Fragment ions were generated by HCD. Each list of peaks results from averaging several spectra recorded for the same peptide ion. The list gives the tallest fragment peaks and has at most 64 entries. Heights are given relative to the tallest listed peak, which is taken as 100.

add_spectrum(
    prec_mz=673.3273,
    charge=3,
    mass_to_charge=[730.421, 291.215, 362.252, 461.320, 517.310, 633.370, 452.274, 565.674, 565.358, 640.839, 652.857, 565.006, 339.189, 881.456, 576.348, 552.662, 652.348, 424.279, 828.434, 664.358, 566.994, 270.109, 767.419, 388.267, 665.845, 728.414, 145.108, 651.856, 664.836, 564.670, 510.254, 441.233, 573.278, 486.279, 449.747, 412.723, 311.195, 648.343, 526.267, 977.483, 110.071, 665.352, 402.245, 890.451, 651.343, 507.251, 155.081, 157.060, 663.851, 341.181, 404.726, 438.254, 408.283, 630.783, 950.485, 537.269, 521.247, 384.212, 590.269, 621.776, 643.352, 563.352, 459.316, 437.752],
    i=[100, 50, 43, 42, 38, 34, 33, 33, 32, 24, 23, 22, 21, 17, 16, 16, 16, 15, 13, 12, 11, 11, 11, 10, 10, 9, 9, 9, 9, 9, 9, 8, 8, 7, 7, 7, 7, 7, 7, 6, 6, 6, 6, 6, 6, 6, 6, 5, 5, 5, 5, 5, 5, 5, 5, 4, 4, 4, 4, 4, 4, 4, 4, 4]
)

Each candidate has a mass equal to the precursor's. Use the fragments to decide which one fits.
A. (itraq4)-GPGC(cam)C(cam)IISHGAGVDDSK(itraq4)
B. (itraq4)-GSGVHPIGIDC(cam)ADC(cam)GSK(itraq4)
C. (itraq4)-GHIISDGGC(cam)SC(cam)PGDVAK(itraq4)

Choose C, (itraq4)-GHIISDGGC(cam)SC(cam)PGDVAK(itraq4). Ion types: b and y; matched: 1 for A, 1 for B and 17 for C.

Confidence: 0.99
Annotated peaks: 291.215 y1, 362.252 y2, 461.320 y3, 576.348 y4, 633.370 y5, 730.421 y6, 890.451 y7, 977.483 y8, 339.189 b2, 452.274 b3, 565.358 b4, 767.419 b6, 384.212 b6²⁺, 412.723 b7²⁺, 881.456 b8, 441.233 b8²⁺, 521.247 b9²⁺, 311.195 a2, 424.279 a3, 155.081 internal PG, 270.109 internal PGD, 110.071 Imm-H, 145.108 whole tag